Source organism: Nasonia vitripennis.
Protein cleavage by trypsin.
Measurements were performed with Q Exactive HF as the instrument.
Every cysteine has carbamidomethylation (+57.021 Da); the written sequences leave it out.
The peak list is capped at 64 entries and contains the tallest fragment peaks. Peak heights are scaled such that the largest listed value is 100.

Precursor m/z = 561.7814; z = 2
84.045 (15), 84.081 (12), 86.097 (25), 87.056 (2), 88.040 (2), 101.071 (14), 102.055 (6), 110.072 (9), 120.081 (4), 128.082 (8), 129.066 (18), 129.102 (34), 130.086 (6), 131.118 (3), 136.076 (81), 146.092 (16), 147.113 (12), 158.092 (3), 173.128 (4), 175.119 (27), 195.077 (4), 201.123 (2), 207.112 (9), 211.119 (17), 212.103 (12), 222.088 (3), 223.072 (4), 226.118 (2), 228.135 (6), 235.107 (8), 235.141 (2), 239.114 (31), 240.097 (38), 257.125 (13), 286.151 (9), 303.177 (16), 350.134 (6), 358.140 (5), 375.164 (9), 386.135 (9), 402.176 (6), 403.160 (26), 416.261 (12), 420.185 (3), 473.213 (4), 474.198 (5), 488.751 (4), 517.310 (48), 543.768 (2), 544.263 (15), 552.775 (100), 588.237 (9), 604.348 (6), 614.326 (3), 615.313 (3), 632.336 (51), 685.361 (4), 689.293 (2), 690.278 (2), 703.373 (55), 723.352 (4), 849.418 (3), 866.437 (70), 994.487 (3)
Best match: QQYADTIQR
Confidence: 0.99
Runners-up: none in contention
Calculated mass: 1121.5465 Da; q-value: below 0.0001; Residues the ladder does not order: none
Peak assignments: 175.119 y1 | 303.177 y2 | 416.261 y3 | 517.310 y4 | 632.336 y5 | 703.373 y6 | 866.437 y7 | 994.487 y8 | 257.125 b2 | 420.185 b3 | 158.092 y1-NH3 | 286.151 y2-NH3 | 614.326 y5-H2O | 615.313 y5-NH3 | 685.361 y6-H2O | 849.418 y7-NH3 | 239.114 b2-H2O | 240.097 b2-NH3 | 402.176 b3-H2O | 403.160 b3-NH3 | 473.213 b4-H2O | 474.198 b4-NH3 | 588.237 b5-H2O | 689.293 b6-H2O | 690.278 b6-NH3 | 101.071 a1 | 552.775 prec-H2O(2+) | 207.112 internal YA-CO | 235.107 internal YA | 350.134 internal YAD | 84.045 imm. Q-NH3 | 86.097 imm. L/I | 88.040 imm. D | 136.076 imm. Y